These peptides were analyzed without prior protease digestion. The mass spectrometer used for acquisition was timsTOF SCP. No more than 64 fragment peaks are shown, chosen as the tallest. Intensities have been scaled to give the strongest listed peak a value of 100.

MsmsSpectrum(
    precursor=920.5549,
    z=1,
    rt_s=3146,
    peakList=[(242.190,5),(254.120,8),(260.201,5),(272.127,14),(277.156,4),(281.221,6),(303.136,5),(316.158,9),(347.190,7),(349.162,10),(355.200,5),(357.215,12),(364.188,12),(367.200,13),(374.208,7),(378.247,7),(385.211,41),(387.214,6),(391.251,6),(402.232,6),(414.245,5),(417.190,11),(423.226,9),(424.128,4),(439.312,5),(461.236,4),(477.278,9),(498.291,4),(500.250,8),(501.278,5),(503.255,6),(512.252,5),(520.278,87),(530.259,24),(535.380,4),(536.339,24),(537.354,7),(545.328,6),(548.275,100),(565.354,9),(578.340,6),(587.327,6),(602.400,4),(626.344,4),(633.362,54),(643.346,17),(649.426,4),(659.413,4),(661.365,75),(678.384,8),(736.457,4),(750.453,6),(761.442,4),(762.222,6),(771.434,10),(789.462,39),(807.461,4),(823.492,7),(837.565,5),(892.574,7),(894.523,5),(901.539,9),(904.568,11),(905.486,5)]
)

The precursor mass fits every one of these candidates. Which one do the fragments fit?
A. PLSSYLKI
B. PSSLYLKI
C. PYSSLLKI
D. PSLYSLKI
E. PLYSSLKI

Candidate B.

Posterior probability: 0.99
Peaks accounted for: 260.20 -> y2; 536.34 -> y4; 649.43 -> y5; 736.46 -> y6; 823.49 -> y7; 272.13 -> b3; 385.21 -> b4; 548.28 -> b5; 661.37 -> b6; 789.46 -> b7; 242.19 -> y2-18; 367.20 -> b4-18; 530.26 -> b5-18; 643.35 -> b6-18; 771.43 -> b7-18; 357.22 -> a4; 520.28 -> a5; 633.36 -> a6; 277.16 -> internal LY; 364.19 -> internal SLY; 477.28 -> internal SLYL